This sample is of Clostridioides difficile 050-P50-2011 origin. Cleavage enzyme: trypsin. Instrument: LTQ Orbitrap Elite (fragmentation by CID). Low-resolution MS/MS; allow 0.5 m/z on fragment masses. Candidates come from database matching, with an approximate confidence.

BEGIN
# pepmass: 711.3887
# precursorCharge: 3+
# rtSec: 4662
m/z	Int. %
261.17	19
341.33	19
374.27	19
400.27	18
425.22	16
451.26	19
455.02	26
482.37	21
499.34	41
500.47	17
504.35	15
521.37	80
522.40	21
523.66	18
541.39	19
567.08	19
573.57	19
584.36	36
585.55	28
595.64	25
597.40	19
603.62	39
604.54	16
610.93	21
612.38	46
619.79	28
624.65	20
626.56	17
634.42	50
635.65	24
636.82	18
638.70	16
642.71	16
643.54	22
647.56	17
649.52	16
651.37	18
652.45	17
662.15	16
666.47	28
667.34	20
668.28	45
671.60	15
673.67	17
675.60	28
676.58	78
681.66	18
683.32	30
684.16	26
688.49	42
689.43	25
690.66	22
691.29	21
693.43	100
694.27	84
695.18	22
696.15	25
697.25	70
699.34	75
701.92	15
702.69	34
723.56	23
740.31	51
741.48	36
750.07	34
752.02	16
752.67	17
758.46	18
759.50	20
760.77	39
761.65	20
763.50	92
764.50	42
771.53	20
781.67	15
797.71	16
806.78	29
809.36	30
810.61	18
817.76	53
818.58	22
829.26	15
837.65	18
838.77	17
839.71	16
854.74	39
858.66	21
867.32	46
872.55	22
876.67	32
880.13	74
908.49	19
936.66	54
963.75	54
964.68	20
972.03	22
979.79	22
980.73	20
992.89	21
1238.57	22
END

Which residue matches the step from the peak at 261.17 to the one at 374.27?
The spacing of 113.10 matches leucine or isoleucine (L/I), whose residue mass is 113.08.

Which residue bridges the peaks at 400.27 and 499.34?
They sit 99.07 apart, and that matches valine (V) (residue mass 99.07).

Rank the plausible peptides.
TANIVLQSVNESIEIFINK
Match confidence: firm
Other candidates: nothing close

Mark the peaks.
y2+: 261.17
y3+: 374.27
y4+: 521.37
y5+: 634.42
y6+: 763.50
y7+: 876.67
y8+: 963.75
y12++: 697.25
y13++: 760.77
y14++: 817.76
y15++: 867.32
b4+: 400.27
b5+: 499.34
b6+: 612.38
b14++: 750.07
b16++: 880.13
b17++: 936.66
y4-NH3+: 504.35
b13-H2O++: 676.58
y8++ or b5-NH3+: 482.37
b5+ isotope: 500.47
y4+ isotope: 522.40
y6+ isotope: 764.50
y8+ isotope: 964.68